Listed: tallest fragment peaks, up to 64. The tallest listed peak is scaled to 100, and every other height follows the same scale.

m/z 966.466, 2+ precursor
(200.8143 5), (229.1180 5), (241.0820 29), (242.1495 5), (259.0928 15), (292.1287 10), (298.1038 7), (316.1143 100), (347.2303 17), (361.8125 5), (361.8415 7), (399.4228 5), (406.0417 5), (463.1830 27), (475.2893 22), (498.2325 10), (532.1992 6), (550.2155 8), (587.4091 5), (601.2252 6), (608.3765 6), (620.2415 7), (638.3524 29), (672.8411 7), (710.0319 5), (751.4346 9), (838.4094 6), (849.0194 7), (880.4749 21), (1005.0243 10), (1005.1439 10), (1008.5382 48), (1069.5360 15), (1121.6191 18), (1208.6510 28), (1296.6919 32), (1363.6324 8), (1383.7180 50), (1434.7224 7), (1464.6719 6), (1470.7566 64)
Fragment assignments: 316.1143 -> b3 | 1008.5382 -> y8 | 638.3524 -> y5 | 241.0820 -> b2-H2O | 1208.6510 -> y10 | 463.1830 -> b4 | 475.2893 -> y4 | 880.4749 -> y7 | 1121.6191 -> y9 | 347.2303 -> y3 | 259.0928 -> b2 | 292.1287 -> internal YQ | 751.4346 -> y6 | 550.2155 -> b5 | 298.1038 -> b3-H2O | 532.1992 -> b5-H2O | 242.1495 -> internal IQ
Matches:
- [Acetyl]-SEGFSSSSIQELYQSLK 99%
Modifications: acetylation on the N-terminus
Monoisotopic mass: 1930.9160 Da
Share of listed intensity explained: 57%
Cleavages seen: 12 of 16
Source protein: Antiviral helicase SKI2 (SKI2, P35207)
Location: 2-18
Taxon: Saccharomyces cerevisiae
Observed mass: 1930.917 Da

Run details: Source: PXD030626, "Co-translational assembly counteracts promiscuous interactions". Sample organism: Saccharomyces cerevisiae. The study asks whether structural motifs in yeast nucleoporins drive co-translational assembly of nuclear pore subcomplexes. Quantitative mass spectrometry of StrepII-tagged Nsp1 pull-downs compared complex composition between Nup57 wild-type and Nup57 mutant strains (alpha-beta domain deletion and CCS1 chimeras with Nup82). Sample details: material: affinity pull-down eluate. The peptides result from digestion with trypsin. The data come from Orbitrap Fusion Lumos. These are deconvoluted peaks, so an ion of higher charge, the precursor included, can appear at its 1+ m/z.